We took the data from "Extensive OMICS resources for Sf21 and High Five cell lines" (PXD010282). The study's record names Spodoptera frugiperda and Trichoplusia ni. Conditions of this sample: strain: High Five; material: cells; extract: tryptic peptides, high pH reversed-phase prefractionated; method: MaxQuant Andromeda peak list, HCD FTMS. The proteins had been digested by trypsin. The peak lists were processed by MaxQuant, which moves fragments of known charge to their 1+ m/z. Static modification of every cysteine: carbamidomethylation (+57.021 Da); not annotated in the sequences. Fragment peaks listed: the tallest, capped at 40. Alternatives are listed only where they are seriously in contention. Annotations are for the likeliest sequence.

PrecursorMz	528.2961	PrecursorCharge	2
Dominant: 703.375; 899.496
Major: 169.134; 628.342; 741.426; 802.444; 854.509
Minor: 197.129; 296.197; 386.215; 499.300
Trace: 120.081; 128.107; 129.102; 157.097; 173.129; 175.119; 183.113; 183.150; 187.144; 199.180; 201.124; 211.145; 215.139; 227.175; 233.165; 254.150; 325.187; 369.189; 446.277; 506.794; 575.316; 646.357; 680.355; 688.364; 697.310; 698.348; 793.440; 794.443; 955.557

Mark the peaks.
y7 at 703.375, y9 at 899.496, y8 at 802.444, y6-H2O at 628.342, PV-CO internal at 169.134, PV internal at 197.129, y5 at 575.316, a1 at 129.102, b2 at 254.150, y6 at 646.357, y4 at 446.277, TL internal at 215.139, y1 at 175.119, TL-CO internal at 187.144, PVGA internal at 325.187, b1 at 157.097

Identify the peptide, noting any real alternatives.
[+43.0058]-IPVGAETLGR
ID confidence: 90%